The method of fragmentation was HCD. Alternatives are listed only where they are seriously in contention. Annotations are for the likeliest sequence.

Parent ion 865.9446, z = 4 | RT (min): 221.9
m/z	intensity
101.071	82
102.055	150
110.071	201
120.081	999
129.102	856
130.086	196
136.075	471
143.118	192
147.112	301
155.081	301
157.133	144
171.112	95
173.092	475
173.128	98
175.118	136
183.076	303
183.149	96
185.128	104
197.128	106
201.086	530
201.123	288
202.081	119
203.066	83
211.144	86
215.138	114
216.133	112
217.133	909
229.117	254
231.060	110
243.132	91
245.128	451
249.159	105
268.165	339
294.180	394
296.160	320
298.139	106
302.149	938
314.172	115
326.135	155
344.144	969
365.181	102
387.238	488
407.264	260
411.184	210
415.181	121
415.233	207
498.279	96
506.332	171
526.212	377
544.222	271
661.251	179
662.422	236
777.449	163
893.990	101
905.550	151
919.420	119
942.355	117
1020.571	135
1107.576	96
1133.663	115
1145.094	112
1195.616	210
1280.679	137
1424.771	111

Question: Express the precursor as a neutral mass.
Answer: 3459.749 Da, calculated as (m/z − 1.00728) × 4.

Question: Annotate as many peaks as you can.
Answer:
y(1) 147.112
y(2) 294.180
y(3) 407.264
y(4) 506.332
y(6) 662.422
y(7) 777.449
y(8) 905.550
y(9) 1020.571
y(10) 1133.663
y(12) 1424.771
y(15)++ 893.990
y(20)++ 1145.094
y(21)++ 1195.616
y(23)++ 1280.679
b(2) 201.086
b(3) 314.172
b(5) 544.222
y(1)-H2O 129.102
y(1)-NH3 130.086
b(2)-H2O 183.076
b(3)-H2O 296.160
b(4)-H2O 411.184
b(5)-H2O 526.212
a(1) 102.055
a(2) 173.092
internal GI-CO 143.118
internal AI-CO 157.133
internal GI 171.112
internal IP-CO 183.149
internal AI 185.128
internal IT-H2O 197.128
internal ID-CO 201.123
internal SN 202.081
internal SD 203.066
internal IP 211.144
internal IT 215.138
internal SK 216.133
internal PF-CO 217.133
internal ID 229.117
internal DD 231.060
internal PF 245.128
internal PFG 302.149
internal IDD 344.144
internal AIDD 415.181
internal IPFG 415.233
Q immonium 101.071
F immonium 120.081
Y immonium 136.075

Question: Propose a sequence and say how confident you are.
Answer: EAIDDIPFGITSNSDVFSKYQLDKDGVVLFK (confidence 0.99)

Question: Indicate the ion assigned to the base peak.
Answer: At m/z 120.081: F immonium, corresponding to the immonium ion of phenylalanine.

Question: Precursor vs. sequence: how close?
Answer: m/z (calc) = 865.9435; error = +1.2 ppm.